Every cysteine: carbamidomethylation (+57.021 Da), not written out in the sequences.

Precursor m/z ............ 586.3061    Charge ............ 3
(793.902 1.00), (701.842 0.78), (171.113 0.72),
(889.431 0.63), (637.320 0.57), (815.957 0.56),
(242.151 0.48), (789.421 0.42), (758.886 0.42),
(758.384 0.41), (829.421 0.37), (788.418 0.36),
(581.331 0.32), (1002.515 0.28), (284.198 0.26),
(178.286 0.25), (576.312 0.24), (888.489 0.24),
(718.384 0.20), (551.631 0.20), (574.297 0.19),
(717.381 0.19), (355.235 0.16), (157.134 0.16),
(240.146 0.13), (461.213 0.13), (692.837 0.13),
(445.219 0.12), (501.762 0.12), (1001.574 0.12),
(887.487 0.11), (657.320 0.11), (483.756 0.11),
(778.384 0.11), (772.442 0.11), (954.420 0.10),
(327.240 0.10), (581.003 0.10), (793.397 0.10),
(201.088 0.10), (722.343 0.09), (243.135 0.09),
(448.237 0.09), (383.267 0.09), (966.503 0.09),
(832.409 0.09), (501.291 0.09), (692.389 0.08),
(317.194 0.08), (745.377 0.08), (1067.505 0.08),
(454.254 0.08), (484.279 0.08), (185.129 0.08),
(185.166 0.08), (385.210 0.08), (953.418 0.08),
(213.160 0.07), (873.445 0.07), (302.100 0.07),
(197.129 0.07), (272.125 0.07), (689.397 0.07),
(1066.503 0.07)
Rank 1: VAALEGDVLGSYQHGAR(me) (very likely, 85%); something else (long shot, 15%)
Share of listed intensity explained: 56%; From protein: Elongation factor Ts (tsf, P0A6P3); Measured neutral mass: 1755.896 Da; Stretches of unproven order: G6-V8, Y12-Q13, G15-R17
Fragment assignments:
(793.902 1.00) y(15)^2, (701.842 0.78) y(13)^2, (171.113 0.72) b(2),
(889.431 0.63) y(8), (637.320 0.57) y(12)^2, (815.957 0.56) unassigned,
(242.151 0.48) b(3), (789.421 0.42) unassigned, (758.886 0.42) y(14)^2+i,
(758.384 0.41) y(14)^2, (829.421 0.37) y(16)^2, (788.418 0.36) unassigned,
(581.331 0.32) unassigned, (1002.515 0.28) y(9), (284.198 0.26) unassigned,
(178.286 0.25) unassigned, (576.312 0.24) unassigned, (888.489 0.24) unassigned,
(718.384 0.20) unassigned, (551.631 0.20) unassigned, (574.297 0.19) unassigned,
(717.381 0.19) unassigned, (355.235 0.16) b(4), (157.134 0.16) int AL-28,
(240.146 0.13) unassigned, (461.213 0.13) unassigned, (692.837 0.13) y(13)-18^2,
(445.219 0.12) y(8)^2, (501.762 0.12) y(9)^2, (1001.574 0.12) unassigned,
(887.487 0.11) unassigned, (657.320 0.11) unassigned, (483.756 0.11) unassigned,
(778.384 0.11) unassigned, (772.442 0.11) unassigned, (954.420 0.10) unassigned,
(327.240 0.10) a(4), (581.003 0.10) unassigned, (793.397 0.10) unassigned,
(201.088 0.10) unassigned, (722.343 0.09) unassigned, (243.135 0.09) int LE,
(448.237 0.09) unassigned, (383.267 0.09) unassigned, (966.503 0.09) unassigned,
(832.409 0.09) y(7), (501.291 0.09) unassigned, (692.389 0.08) unassigned,
(317.194 0.08) y(3), (745.377 0.08) y(6), (1067.505 0.08) unassigned,
(454.254 0.08) y(4), (484.279 0.08) b(5), (185.129 0.08) int AL,
(185.166 0.08) int VL-28, (385.210 0.08) int AALE, (953.418 0.08) unassigned,
(213.160 0.07) int VL, (873.445 0.07) unassigned, (302.100 0.07) int EGD,
(197.129 0.07) unassigned, (272.125 0.07) int GDV, (689.397 0.07) unassigned,
(1066.503 0.07) unassigned

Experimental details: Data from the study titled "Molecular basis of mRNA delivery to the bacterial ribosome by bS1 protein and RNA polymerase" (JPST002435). The analysed material came from Escherichia coli. The digesting enzyme was trypsin. Run on Orbitrap Fusion Lumos, fragmented with HCD.